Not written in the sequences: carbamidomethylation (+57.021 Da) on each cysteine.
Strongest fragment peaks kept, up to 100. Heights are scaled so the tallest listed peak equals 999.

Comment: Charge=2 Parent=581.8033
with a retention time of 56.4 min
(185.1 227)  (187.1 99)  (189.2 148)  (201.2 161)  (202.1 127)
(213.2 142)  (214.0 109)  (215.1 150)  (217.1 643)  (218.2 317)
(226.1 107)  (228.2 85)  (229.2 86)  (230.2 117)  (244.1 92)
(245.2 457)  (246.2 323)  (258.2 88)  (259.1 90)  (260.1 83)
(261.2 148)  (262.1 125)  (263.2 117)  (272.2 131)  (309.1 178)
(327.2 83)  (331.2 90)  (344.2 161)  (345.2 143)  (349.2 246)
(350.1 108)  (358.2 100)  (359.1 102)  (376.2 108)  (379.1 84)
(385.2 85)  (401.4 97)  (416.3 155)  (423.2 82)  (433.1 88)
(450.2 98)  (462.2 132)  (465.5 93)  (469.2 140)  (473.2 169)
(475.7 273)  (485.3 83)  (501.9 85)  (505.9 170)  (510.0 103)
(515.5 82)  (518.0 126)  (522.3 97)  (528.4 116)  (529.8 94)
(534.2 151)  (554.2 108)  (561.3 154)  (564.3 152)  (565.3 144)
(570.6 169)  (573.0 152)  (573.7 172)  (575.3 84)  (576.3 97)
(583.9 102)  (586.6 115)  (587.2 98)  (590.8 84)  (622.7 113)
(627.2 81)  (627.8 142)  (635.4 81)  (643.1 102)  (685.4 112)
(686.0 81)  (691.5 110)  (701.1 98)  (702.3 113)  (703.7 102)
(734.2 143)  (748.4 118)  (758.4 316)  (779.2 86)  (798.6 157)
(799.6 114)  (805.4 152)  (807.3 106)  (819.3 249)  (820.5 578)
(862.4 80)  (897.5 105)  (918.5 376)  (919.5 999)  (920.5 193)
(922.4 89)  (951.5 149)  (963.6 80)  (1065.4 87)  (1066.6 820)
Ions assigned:
262.1,y2 +DK
349.2,y3 +S
462.2,y4 +I
561.3,y5 +V
918.5,y8 +VEE
1065.4,y9 +F
245.2,b2 +PF
344.2,b3 +V
473.2,b4 +E
244.1,y2-H2O
217.1,a2
573.0,parent-H2O 2+
Peptide: PFVEEVISDK [confident, 99%]
Modified residues: none | Monoisotopic mass: 1161.5918 Da | Precursor error: +0.3 ppm | Cleavages seen: 8 of 9 | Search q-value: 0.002 | Observed mass: 1161.592 Da | Order not shown by the fragments: D9-K10

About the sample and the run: Origin (species): Mus musculus. Conditions of this sample: material: oncogene-expressing (E1A, HRas G12V) mouse embryonic fibroblasts; genotype: control shRNA (Renilla); medium: DMEM with 10% FBS. The proteins were cleaved with trypsin. The fragmentation method was HCD, and the measurements were made on Orbitrap Eclipse. Fragment tolerance: 0.5 m/z.